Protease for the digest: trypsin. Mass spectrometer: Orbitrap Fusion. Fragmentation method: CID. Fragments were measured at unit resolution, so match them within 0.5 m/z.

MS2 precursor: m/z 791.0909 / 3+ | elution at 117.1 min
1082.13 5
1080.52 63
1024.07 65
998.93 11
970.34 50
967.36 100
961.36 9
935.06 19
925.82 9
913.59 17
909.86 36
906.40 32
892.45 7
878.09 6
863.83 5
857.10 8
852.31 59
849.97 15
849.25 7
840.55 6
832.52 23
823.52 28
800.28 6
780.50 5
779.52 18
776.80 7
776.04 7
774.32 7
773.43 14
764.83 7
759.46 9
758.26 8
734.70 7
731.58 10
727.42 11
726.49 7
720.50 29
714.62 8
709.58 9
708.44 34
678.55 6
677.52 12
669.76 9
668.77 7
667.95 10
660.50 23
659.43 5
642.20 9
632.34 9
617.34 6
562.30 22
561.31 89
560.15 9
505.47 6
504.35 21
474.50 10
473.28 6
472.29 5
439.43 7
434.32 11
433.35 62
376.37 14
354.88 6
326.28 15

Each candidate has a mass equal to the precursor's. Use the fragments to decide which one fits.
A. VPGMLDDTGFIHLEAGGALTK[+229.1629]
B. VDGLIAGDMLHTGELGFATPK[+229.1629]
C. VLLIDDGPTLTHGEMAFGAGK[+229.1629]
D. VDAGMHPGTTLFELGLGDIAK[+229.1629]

C, i.e. VLLIDDGPTLTHGEMAFGAGK[+229.1629]. b and y ions that find a matching peak: 4 for A, 6 for B, 23 for C and 13 for D.

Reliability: 99%
Ions assigned: b3 326.28, y1 376.37, y2 433.35, y2 isotope 434.32, b4 439.43, y3 504.35, y3 isotope 505.47, y4 561.31, y4 isotope 562.30, y10²⁺ 617.34, y11²⁺ 667.95, y5 708.44, y5 isotope 709.58, y19³⁺ 720.50, b7 726.49, b14²⁺ 731.58, y6 779.52, y6 isotope 780.50, b8 or y14²⁺ 823.52, b16²⁺ 832.52, y15²⁺ 852.31, y7-H2O 892.45, b17²⁺ 906.40, y16²⁺ 909.86, y17²⁺ 967.36, b19²⁺ 970.34, b20²⁺ 998.93, y19²⁺ 1080.52